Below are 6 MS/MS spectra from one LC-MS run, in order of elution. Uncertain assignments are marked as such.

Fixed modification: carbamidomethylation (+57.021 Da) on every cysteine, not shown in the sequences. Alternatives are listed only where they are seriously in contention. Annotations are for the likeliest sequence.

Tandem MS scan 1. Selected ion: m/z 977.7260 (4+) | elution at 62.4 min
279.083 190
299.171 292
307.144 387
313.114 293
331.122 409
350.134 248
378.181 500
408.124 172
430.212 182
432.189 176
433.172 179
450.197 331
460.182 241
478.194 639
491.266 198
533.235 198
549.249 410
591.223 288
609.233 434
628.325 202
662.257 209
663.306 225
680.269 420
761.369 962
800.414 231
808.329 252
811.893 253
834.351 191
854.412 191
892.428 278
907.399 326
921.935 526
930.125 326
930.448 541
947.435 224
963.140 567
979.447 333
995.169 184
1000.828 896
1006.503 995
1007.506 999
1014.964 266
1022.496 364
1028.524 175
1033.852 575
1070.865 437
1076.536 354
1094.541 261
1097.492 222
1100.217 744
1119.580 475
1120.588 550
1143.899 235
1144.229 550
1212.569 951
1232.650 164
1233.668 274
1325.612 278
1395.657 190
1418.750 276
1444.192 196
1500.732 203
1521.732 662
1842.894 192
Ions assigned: 761.37 (y13++), 1212.57 (y22++), 1000.83 (y27+++), 1100.22 (y30+++), 1521.73 (y13), 478.19 (b5), 1033.85 (y28+++), 963.14 (y26+++), 1144.23 (y31+++ isotope), 921.94 (y16++), 378.18 (y3), 609.23 (b6), 680.27 (b7), 549.25 (y9++), 331.12 (b4), 307.14 (y2), 1076.54 (y29+++), 979.45 (y17++), 450.20 (a5), 930.13 (y25+++), 907.40 (b9), 313.11 (b4-H2O), 299.17 (internal AQV), 591.22 (b6-H2O), 1325.61 (y11), 892.43 (y24+++), 1014.96 (y18++), 811.89 (y14++), 808.33 (b8), 350.13 (internal SDF), 460.18 (b5-H2O), 1143.90 (y31+++), 800.41 (y7), 663.31 (y11++), 1097.49 (y9), 662.26 (b7-H2O), 1500.73 (y27++), 628.33 (y5), 491.27 (y4), 1444.19 (y26++), 1842.89 (y16), 854.41 (y23+++), 430.21 (internal MAQV), 1232.65 (b12)
Potential peptides:
  GASDFMAQVIVLNHPGQIAN(+0.98)GYTPVLDCHTAHIACK picked at isotope +1 (fairly confident, 90%)
Source protein: Elongation factor 1-alpha (PSYICH_LOCUS10810, A0A9P0CXA2)
Residues: 336-371
Organism: Psylliodes chrysocephalus
Order not fixed by the main ion series: G1-D4, P15-I18, G21-Y22, P24-V25, L26-D27, C28-H29, T30-A31, C35-K36

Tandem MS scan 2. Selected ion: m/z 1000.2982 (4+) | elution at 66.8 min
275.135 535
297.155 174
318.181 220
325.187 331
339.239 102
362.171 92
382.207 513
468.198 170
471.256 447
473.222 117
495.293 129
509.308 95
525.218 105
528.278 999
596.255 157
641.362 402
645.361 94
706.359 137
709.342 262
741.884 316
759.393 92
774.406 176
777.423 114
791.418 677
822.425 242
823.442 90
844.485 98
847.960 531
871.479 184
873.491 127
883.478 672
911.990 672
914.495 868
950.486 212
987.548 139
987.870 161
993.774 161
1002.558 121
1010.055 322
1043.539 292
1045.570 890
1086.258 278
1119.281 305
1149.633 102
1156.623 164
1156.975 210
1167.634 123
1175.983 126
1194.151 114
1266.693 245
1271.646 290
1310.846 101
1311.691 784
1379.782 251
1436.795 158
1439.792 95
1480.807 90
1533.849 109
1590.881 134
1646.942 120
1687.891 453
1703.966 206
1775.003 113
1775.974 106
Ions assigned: 791.42 (b14++), 883.48 (b16++), 275.14 (a3), 847.96 (b15++), 471.26 (y4-NH3), 1043.54 (y18-NH3++), 297.16 (internal AQP)
Potential peptides:
  STNAINEARRIINQLAQPLTEITQLIHHNMSALER picked at isotope +2 (tentative, 50%)
  STNAINEARRIINQLAQPLTEITQLIHHN(+0.98)MSALER picked at isotope +1 (doubtful, 5%)
  other (tentative, 45%)
The extra dalton could be deamidation or an isotope peak.

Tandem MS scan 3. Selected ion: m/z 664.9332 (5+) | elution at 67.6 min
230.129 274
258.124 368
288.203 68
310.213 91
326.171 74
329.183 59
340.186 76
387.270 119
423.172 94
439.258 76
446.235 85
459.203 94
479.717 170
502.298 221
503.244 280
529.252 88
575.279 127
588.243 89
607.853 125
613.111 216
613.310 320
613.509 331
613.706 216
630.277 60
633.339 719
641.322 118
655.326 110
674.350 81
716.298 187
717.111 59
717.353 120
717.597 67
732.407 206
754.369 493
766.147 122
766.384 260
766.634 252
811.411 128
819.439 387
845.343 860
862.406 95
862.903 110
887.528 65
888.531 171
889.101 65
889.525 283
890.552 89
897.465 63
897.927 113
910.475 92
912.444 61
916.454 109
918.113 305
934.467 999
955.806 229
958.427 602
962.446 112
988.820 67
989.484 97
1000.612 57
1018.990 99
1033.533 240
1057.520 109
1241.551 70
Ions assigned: 754.37 (y13++), 258.12 (b2), 613.51 (y27^5 2nd isotope), 613.31 (y27^5 isotope), 918.11 (y24+++), 503.24 (y13+++), 230.13 (a2), 955.81 (y25+++), 613.71 (y27^5 3rd isotope), 613.11 (y27^5), 811.41 (y7), 575.28 (y5), 641.32 (y11++), 897.93 (y16++), 962.45 (y17++), 655.33 (internal PVISEE), 862.90 (y15++ isotope), 1018.99 (y18++), 862.41 (y15++), 910.48 (y8), 310.21 (internal PVI), 446.24 (y4), 674.35 (y6), 988.82 (y26+++), 889.10 (y23+++), 897.47 (b16-H2O++), 912.44 (b8)
Potential peptides:
  AWPVISEEIEKLEASEPESHFVHVEVGDR picked at isotope +2 (confident, 99%)
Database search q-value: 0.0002
Source protein: Thioredoxin domain-containing protein 17 (PSYICH_LOCUS2497, A0A9P0CIR8)
Residues: 50-78
Organism: Psylliodes chrysocephalus
Order not fixed by the main ion series: A1-W2, I9-K11, S15-E16, P17-E18, S19-F21, V26-R29

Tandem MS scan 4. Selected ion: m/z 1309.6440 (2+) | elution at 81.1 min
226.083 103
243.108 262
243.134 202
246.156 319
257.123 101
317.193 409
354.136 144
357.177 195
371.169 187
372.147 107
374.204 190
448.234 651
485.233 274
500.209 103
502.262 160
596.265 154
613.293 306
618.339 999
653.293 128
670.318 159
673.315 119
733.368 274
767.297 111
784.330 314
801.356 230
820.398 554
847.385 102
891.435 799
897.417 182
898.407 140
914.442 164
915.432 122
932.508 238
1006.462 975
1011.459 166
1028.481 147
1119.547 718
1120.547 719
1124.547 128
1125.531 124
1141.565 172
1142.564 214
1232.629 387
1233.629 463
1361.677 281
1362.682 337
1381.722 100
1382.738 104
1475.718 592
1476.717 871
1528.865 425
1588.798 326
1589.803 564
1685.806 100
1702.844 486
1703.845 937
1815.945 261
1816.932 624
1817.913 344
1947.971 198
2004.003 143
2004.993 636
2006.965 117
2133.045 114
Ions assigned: 618.34 (y6), 1006.46 (y10), 1703.85 (y16 isotope), 1476.72 (y14 isotope), 891.44 (y9), 1120.55 (y11 isotope), 1119.55 (y11), 448.23 (y4), 2004.99 (y19 isotope), 1475.72 (y14), 1589.80 (y15 isotope), 820.40 (y8), 1702.84 (y16), 1233.63 (y12 isotope), 317.19 (y3), 1232.63 (y12), 1362.68 (y13 isotope), 1588.80 (y15), 246.16 (y2), 784.33 (b7-NH3), 613.29 (b5), 1361.68 (y13), 733.37 (y7), 485.23 (b4), 243.11 (internal NQ), 801.36 (b7), 1142.56 (b10 isotope), 243.13 (b2), 357.18 (b3), 371.17 (internal NQQ), 897.42 (b8-NH3), 1141.57 (b10), 1011.46 (b9-NH3), 914.44 (b8), 670.32 (b6), 596.27 (b5-NH3), 1028.48 (b9), 2004.00 (y19), 653.29 (b6-NH3), 1124.55 (b10-NH3), 500.21 (internal ENQQ), 257.12 (internal QQ), 1685.81 (y16-NH3)
Potential peptides:
  IENQQGMLNLNEIIDASDGIMAAR picked at isotope +2 (confident, 99%)
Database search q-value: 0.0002
Source protein: Pyruvate kinase (PSYICH_LOCUS8214, A0A9P0GF63)
Residues: 310-333
Organism: Psylliodes chrysocephalus
Order not fixed by the main ion series: I1-E2, G19-I20, A23-R24

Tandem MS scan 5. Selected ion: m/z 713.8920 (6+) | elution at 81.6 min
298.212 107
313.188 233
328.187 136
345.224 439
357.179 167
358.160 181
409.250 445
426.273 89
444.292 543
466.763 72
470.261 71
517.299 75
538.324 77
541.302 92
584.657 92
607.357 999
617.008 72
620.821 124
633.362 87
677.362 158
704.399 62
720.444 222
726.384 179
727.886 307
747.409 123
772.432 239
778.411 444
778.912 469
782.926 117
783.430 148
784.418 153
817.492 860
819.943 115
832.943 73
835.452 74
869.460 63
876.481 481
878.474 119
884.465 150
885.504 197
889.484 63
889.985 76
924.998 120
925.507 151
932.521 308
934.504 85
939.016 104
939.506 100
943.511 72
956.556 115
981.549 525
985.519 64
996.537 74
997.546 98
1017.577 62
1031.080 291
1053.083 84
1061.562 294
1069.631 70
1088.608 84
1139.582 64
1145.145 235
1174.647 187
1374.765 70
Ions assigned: 607.36 (y5), 817.49 (b8), 444.29 (y4), 981.55 (b18++), 876.48 (b16++), 409.25 (y7++), 345.22 (y3), 932.52 (y8), 1061.56 (y9), 1031.08 (b19++), 1145.15 (b21++), 313.19 (internal ALAG), 720.44 (y6), 1174.65 (y10), 358.16 (internal LED), 925.51 (b26+++), 328.19 (internal VLD), 925.00 (b17++), 819.94 (b15++), 298.21 (b3), 584.66 (b16+++), 633.36 (b6), 538.32 (internal PIVLD), 466.76 (y8++), 617.01 (b17+++), 1374.77 (y12), 985.52 (y18-H2O++)
Potential peptides:
  LALYTALAGIKPHECLPIVLDVGTNNQSLLEDPLYVGLR picked at isotope +2 (fairly confident, 90%)
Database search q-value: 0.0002
Source protein: Malic enzyme (PSYICH_LOCUS2611, A0A9P0CCI7)
Residues: 209-247
Organism: Psylliodes chrysocephalus
Order not fixed by the main ion series: L1-L3, Y4-A6, L7-A8, G9-C15, L20-D21, V22-N26, S28-L29, G37-R39

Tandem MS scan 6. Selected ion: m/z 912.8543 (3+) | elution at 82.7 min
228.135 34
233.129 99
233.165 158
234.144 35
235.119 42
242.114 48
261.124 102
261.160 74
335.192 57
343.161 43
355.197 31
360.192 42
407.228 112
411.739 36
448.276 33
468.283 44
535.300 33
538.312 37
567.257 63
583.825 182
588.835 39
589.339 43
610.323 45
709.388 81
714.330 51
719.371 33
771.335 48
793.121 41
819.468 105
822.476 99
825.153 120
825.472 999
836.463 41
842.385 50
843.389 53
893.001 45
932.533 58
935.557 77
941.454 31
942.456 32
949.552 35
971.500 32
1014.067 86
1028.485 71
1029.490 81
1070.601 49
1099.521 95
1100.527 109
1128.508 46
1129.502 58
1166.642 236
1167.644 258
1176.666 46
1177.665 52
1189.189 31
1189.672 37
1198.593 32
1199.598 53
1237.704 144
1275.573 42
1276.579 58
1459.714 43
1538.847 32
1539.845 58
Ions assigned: 1167.64 (y10 isotope), 1166.64 (y10), 583.83 (y10++), 233.17 (a2), 1014.07 (b19-NH3++), 261.16 (b2), 932.53 (y8), 1539.85 (y14 isotope), 335.19 (y3), 1070.60 (b20-NH3++), 610.32 (internal PPSTQV), 893.00 (b17-NH3++), 234.14 (y2), 448.28 (y4), 719.37 (internal PHEILE), 535.30 (y9++), 1538.85 (y14)
Potential peptides:
  FLPPSTQVVLISATLPHEILEITSK picked at isotope +3 (leaning, 80%)
  FLPPSTQ(+0.98)VVLISATLPHEILEITSK picked at isotope +2 (doubtful, 10%)
The extra dalton could be deamidation or an isotope peak.
Source protein: RNA helicase (PSYICH_LOCUS8708, A0A9P0CWX1)
Residues: 199-223
Organism: Psylliodes chrysocephalus

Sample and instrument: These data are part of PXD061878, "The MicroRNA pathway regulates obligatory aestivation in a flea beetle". Biological source: Psylliodes chrysocephalus. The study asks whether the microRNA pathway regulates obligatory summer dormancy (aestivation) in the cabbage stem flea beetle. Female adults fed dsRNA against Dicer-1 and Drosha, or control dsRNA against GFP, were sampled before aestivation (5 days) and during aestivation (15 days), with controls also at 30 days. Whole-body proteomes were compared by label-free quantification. The sample: material: whole body, adult females (pool of 4). Digestion: trypsin. The peptide ions were fragmented by HCD; the mass spectrometer was Q Exactive.